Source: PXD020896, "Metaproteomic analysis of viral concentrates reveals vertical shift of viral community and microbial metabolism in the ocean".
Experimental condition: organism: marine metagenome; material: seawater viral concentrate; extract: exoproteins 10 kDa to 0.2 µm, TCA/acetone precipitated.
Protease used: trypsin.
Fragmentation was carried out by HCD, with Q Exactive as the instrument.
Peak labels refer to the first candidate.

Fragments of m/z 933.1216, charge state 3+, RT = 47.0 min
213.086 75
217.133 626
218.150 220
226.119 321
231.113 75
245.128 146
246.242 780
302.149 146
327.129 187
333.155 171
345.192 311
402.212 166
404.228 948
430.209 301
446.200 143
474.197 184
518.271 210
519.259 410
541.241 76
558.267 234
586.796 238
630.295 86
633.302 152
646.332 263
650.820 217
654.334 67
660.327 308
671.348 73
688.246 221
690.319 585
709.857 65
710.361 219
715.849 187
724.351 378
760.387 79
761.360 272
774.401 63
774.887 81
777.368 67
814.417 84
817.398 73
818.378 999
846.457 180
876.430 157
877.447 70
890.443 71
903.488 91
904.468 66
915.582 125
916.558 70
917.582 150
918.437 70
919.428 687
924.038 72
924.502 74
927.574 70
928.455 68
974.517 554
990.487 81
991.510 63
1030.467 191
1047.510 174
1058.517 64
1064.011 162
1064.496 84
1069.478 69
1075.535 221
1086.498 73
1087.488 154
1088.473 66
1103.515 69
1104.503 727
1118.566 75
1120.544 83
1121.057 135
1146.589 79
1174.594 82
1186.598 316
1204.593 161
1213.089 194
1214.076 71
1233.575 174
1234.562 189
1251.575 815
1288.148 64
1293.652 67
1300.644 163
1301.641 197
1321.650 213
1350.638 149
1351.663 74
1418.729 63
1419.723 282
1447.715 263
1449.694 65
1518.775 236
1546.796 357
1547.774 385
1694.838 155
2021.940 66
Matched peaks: 218.150 = y2 +AK, 404.228 = y3 +W, 518.271 = y4 +N, 633.302 = y5 +N(+0.98), 690.319 = y6 +G, 761.360 = y7 +A, 818.378 = y8 +G, 919.428 = y9 +T, 1104.503 = y11 +GQ, 1251.575 = y12 +F, 1350.638 = y13 +V, 1064.011 = y19++, 1120.544 = y20++ +L, 1213.089 = y22++ +GQ, 226.119 = b3 +AGP, 430.209 = b5 +FG, 558.267 = b6 +Q, 671.348 = b7 +L, 974.517 = b9 +FR, 1186.598 = b11 +PD, 1300.644 = b12 +N, 650.820 = b12++, 1447.715 = b13 +F, 724.351 = b13++, 1546.796 = b14 +V, 990.487 = b18++, 1030.467 = y10-NH3, 1086.498 = y11-H2O, 1087.488 = y11-NH3, 1233.575 = y12-H2O, 1234.562 = y12-NH3, 541.241 = b6-NH3, 654.334 = b7-NH3, 715.849 = b13-NH3++, 402.212 = a5, 1419.723 = a13, 1518.775 = a14, 213.086 = internal-PD, 217.133 = internal-PF-CO, 245.128 = internal-PF, 302.149 = internal-GPF, 327.129 = internal-PDN, 333.155 = internal-FGQ, 474.197 = internal-PDNF, 1301.641 = b12 M+1
Rank 1: AGPFGQLFRPDNFVFGQTGAGN(+0.98)NWAK [0.60]; alternatively AGPFGQLFRPDNFVFGQTGAGNN(+0.98)WAK [0.35]
These differ only in where the modification sits.
Observed mass: 2796.343 Da